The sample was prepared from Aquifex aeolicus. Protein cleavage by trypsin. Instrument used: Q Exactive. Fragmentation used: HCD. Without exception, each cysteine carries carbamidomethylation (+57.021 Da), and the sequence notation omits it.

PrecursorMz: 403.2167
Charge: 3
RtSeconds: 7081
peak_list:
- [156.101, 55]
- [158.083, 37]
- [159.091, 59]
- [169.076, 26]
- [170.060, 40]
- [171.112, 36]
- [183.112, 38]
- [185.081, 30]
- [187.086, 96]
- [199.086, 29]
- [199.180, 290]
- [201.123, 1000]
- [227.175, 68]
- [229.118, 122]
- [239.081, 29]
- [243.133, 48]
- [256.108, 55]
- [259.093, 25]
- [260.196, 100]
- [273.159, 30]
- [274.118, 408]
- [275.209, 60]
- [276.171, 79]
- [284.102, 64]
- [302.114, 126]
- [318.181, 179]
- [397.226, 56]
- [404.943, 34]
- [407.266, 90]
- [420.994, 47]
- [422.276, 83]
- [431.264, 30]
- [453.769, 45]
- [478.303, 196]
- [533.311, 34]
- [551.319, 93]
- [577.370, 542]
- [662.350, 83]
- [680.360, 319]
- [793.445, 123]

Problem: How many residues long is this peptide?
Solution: A total of 9 residues.

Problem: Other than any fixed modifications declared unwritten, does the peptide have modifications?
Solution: No, there is none to report.

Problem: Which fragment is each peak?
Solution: 275.209 y2; 422.276 y3; 551.319 y4; 680.360 y5; 793.445 y6; 397.226 y6++; 453.769 y7++; 302.114 b2; 533.311 y4-H2O; 662.350 y5-H2O; 284.102 b2-H2O; 274.118 a2; 159.091 imm W

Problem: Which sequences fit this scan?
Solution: DWLIEEFKK (confidence 0.99)

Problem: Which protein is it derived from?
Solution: Chaperone protein DnaK (dnaK, O67118), residues 237 to 245.

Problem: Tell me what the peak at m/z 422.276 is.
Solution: m/z 422.276 = y3; the last 3 residues (FKK), charge 1+.

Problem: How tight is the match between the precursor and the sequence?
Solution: Error in ppm: -0.2 (calculated m/z 403.2168).

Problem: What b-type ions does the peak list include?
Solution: b2.